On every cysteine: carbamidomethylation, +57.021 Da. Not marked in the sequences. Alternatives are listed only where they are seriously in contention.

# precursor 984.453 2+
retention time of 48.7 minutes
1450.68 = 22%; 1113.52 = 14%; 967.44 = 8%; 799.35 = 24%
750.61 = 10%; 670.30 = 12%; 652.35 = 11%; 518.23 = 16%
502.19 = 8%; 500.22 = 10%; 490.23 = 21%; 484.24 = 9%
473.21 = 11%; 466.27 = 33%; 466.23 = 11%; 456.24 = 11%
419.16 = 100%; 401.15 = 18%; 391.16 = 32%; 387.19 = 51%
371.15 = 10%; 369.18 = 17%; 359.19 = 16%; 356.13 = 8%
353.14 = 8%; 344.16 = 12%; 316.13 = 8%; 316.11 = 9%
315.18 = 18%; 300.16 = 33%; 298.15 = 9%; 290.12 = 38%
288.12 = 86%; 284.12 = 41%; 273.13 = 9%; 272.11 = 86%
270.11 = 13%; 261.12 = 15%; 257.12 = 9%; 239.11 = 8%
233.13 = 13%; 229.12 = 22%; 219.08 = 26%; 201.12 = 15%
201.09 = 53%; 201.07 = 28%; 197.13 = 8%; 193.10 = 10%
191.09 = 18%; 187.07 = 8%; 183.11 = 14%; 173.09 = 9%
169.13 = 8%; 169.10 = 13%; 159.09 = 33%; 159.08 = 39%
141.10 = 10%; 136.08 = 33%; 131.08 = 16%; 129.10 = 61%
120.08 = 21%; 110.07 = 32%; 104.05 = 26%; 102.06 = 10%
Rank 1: MSAEVPADSLGEEWKGYV
Confidence: strong, 90%
Molecular formula: C87H130N20O30S; Bond coverage: 6 of 17; Observed mass: 1966.891 Da; Residues the ladder does not order: M1-S2, P6-E13, K15-V18
Explained peaks: 419.16 = b4+, 288.12 = int. SAE, 272.11 = b3-H2O+, 387.19 = int. SAEV, 284.12 = int. PAD, 290.12 = b3+, 136.08 = Y immonium, 300.16 = int. AEV, 159.09 = W immonium, 466.27 = y4+, 391.16 = a4+, 201.07 = b2-H2O+, 104.05 = M immonium, 219.08 = b2+, 1450.68 = y13+, 490.23 = a5+, 191.09 = a2+, 401.15 = b4-H2O+, 518.23 = b5+, 270.11 = int. SAE-H2O, 652.35 = y5+, 371.15 = int. PADS, 500.22 = b5-H2O+, 102.06 = E immonium, 316.11 = int. GEE, 484.24 = int. PADSL, 502.19 = int. GEEW

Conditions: Sampled organism(s): Macrostomum lignano. The sample: strain: DV1. Peptides were generated by digestion with trypsin. Recorded with HCD fragmentation (instrument: Q Exactive).